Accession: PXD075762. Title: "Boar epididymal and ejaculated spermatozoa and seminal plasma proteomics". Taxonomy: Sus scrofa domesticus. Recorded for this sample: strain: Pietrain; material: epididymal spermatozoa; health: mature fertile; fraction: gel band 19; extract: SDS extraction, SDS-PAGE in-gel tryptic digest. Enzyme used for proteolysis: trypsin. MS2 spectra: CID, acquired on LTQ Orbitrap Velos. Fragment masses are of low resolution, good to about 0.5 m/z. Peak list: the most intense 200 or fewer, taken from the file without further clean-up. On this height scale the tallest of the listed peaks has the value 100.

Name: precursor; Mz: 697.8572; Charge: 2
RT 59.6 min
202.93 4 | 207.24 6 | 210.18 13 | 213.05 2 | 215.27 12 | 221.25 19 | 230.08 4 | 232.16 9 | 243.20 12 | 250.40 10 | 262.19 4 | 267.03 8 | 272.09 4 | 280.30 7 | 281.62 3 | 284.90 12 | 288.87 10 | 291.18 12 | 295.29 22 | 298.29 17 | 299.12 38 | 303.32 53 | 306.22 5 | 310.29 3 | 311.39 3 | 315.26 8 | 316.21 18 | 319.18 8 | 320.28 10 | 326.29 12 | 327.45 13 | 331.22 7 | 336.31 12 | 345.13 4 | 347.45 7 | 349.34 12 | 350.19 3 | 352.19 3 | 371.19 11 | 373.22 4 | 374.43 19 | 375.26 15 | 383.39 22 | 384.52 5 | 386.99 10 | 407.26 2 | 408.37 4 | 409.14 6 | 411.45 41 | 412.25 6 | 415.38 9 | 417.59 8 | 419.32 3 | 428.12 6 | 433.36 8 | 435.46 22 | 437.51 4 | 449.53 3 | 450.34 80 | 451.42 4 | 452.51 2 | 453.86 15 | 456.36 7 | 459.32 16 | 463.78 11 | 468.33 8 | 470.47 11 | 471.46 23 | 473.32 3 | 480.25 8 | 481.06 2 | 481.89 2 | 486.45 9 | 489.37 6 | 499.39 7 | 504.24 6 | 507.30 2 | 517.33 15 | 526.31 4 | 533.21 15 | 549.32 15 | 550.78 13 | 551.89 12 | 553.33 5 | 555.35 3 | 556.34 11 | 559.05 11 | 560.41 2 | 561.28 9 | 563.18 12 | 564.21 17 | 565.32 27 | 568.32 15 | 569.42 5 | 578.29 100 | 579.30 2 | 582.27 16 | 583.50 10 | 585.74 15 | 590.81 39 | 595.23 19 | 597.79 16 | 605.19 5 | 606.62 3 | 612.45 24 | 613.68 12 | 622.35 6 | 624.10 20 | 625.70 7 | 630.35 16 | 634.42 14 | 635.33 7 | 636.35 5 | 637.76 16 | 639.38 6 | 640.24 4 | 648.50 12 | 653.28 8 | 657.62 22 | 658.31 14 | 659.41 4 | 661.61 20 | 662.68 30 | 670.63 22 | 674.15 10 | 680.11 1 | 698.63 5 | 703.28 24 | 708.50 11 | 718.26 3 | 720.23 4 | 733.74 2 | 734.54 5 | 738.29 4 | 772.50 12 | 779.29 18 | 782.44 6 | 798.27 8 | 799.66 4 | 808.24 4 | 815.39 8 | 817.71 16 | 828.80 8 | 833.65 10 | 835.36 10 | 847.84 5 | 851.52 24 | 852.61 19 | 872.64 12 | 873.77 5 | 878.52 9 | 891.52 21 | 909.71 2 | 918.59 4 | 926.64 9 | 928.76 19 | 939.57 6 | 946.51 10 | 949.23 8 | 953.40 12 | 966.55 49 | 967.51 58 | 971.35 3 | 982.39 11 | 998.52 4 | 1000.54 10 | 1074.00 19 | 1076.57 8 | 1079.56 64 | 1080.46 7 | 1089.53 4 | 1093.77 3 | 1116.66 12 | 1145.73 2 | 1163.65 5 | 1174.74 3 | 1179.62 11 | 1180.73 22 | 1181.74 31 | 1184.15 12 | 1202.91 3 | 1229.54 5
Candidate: TLTIDC[Carbamidomethyl]IQFQR, 0.99
Intensity explained: 25%
Cleavages seen: 7 of 10
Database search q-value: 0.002
Order not fixed by the main ion series: T1-L2, C6-I7, Q10-R11
Peak annotations: 215.27 b_2 | 298.29 b_3-H2O | 303.32 y_2 | 316.21 b_3 | 411.45 b_4-H2O | 412.25 b_4-H2O M+1 | 450.34 y_3 | 451.42 y_3 M+1 | 526.31 b_5-H2O | 560.41 y_4-H2O | 578.29 y_4 | 579.30 y_4 M+1 | 590.81 y_9^2 | 851.52 y_6 | 966.55 y_7 | 1079.56 y_8 | 1080.46 y_8 M+1 | 1163.65 y_9-NH3 | 1180.73 y_9